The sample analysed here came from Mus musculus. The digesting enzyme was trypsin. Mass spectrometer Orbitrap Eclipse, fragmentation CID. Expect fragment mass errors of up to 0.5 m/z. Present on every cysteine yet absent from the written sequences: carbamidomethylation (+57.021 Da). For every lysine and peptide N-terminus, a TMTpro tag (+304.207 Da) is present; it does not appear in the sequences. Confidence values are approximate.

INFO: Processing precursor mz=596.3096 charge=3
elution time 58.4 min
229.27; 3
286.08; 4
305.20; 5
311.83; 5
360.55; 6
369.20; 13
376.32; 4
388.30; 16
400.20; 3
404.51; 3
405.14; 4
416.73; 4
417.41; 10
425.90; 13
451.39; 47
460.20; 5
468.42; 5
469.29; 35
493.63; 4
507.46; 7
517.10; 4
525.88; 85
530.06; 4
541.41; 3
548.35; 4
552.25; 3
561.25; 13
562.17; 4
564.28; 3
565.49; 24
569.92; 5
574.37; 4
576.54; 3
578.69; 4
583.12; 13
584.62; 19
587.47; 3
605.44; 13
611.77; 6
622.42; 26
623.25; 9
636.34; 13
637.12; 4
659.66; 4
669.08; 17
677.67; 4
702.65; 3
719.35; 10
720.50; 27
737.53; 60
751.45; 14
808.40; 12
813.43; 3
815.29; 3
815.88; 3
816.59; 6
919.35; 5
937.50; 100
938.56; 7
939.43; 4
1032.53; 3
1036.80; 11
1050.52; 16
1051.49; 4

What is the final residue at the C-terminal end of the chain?
Lysine (K).

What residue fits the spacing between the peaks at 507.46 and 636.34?
The step is 128.88; glutamate (E) has residue mass 129.04 and matches it.

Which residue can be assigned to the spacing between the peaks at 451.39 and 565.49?
The gap comes to 114.10. The residue that fits is asparagine (N), residue mass 114.04.

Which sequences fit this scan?
AMEDGEIDGNK
Reliability: 99%
Lower-ranked matches: none close

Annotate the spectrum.
y4 2+	369.20
b1	376.32
y5 2+	425.90
y1	451.39
b6 2+	469.29
b2	507.46
b7 2+	525.88
y2	565.49
y8 2+	576.54
y3-NH3	605.44
y3	622.42
y3 iso1	623.25
b3	636.34
b10 2+	669.08
y4-H2O	719.35
y4-NH3	720.50
y4	737.53
b4	751.45
b5	808.40
b6	937.50
b6 iso1	938.56
y7	1036.80
b7	1050.52
b7 iso1	1051.49

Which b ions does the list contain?
b1, b2, b3, b4, b5, b6, b7 and b10.